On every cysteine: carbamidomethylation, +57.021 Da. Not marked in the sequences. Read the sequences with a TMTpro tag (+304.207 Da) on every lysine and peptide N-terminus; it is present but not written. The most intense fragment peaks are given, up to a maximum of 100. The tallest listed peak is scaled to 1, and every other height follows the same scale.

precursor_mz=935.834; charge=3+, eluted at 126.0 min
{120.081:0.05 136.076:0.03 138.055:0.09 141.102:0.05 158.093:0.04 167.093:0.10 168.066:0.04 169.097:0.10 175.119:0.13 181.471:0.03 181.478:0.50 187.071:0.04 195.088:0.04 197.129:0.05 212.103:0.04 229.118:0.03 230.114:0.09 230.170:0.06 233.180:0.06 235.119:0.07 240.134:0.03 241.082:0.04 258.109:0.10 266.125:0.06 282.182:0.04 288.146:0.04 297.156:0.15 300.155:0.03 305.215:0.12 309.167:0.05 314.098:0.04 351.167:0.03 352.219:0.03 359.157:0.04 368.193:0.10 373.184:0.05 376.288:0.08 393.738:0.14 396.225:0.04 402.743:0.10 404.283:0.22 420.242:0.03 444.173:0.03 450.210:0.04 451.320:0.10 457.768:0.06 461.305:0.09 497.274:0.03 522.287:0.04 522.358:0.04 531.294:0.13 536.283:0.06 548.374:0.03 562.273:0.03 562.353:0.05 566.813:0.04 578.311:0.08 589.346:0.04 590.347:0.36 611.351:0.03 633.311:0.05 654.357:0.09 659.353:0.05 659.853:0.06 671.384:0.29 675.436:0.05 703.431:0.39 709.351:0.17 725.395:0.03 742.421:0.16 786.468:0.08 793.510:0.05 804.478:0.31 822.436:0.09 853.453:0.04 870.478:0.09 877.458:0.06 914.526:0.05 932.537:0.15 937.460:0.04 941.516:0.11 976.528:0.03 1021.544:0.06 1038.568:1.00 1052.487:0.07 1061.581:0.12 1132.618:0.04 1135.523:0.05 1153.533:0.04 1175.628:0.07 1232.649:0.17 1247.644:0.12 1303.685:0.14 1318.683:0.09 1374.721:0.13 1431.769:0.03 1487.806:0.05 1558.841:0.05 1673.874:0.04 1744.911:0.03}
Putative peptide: VGELTQEAN[+0.9840]ALAAGHPAQAPAINTR, very strong, 99%
Theoretical neutral mass: 2804.4742 Da
Bonds covered: 20 of 24
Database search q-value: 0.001
Species: Mus musculus
Assigned peaks: int PA-CO = 141.102; y1-NH3 = 158.093; int GH-CO = 167.093; int PA = 169.097; y1 = 175.119; int GE = 187.071; int GH = 195.088; int TQ-H2O = 212.103; int TQ = 230.114; int HP = 235.119; int APA = 240.134; int QE = 258.109; int AGH = 266.125; int PAI = 282.182; int PAQ = 297.156; int GEL = 300.155; cleaved tag = 305.215; int TQE = 359.157; int PAQA = 368.193; y3-NH3 = 373.184; a1 = 376.288; int PAIN = 396.225; b1 = 404.283; int QEAN[+0.9840] = 444.173; b2 = 461.305; int PAINT = 497.274; int PAQAPA = 536.283; a3 = 562.353; b3 = 590.347; y6-NH3 = 654.357; y6 = 671.384; a4 = 675.436; b4 = 703.431; y7-NH3 = 725.395; y7 = 742.421; b5-H2O = 786.468; b5 = 804.478; y8-NH3 = 853.453; y8 = 870.478; b6-H2O = 914.526; b6 = 932.537; y9 = 941.516; y10-NH3 = 1021.544; y10 = 1038.568; b7 = 1061.581; b8 = 1132.618; y11 = 1175.628; y12 = 1232.649; b9 = 1247.644; y13 = 1303.685; b10 = 1318.683; y14 = 1374.721; b11 = 1431.769; y15 = 1487.806; y16 = 1558.841; y17 = 1673.874; y18 = 1744.911

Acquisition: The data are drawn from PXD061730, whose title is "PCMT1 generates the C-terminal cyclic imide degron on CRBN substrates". Species listed for the study: Homo sapiens and Mus musculus. The peptides result from digestion with trypsin. Fragmentation: HCD; instrument: Orbitrap Eclipse.